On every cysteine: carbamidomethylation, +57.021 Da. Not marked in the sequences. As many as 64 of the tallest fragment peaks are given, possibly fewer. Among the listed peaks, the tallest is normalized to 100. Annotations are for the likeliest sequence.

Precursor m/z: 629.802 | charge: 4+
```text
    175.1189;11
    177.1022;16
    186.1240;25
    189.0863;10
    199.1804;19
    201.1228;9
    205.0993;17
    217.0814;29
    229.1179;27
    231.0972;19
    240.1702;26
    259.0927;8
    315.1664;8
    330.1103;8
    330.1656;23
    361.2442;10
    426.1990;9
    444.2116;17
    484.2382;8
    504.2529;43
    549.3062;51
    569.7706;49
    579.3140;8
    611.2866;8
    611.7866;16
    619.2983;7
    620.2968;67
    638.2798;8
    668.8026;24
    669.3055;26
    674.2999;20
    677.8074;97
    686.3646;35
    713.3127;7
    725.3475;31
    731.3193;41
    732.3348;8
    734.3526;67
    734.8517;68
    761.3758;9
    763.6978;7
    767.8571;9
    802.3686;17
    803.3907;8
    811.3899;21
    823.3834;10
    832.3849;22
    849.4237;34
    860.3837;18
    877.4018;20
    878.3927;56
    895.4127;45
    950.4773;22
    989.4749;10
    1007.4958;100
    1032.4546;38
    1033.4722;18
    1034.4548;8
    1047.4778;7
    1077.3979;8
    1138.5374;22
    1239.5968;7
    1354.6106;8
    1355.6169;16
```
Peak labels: int GF-28 177.1022, b2 186.1240, int DT-28 189.0863, int ID-28 201.1228, int GF 205.0993, int DT 217.0814, int ID 229.1179, int ET 231.0972, int EE 259.0927, b3 315.1664, int IDT 330.1656, y3 361.2442, b4-18 426.1990, b4 444.2116, y9(2+) 504.2529, y5 549.3062, y10(2+) 569.7706, y11-18(2+) 611.2866, y11-17(2+) 611.7866, y11(2+) 620.2968, y12-18(2+) 668.8026, y12-18(2+)+i 669.3055, b6 674.2999, y12(2+) 677.8074, y6 686.3646, b7-18 713.3127, y13-18(2+) 725.3475, b7 731.3193, y13(2+) 734.3526, y13(2+)+i 734.8517, y14-17(2+) 811.3899, y7 849.4237, b8-18 860.3837, b8 878.3927, y8 950.4773, y9 1007.4958, b9-17 1032.4546, y10 1138.5374, y11 1239.5968, y12 1354.6106
Best hit: GKEETEGFK[Carbamyl]IDTMGTYHGMTLK - 0.99
PTMs: carbamylation on K9; Calculated mass: 2515.1723 Da; Backbone bonds with an ion: 16 of 21; Precursor neutral mass: 2515.179 Da

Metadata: The sample was prepared from Homo sapiens. Proteins were cut into peptides with trypsin. Fragmentation type: HCD.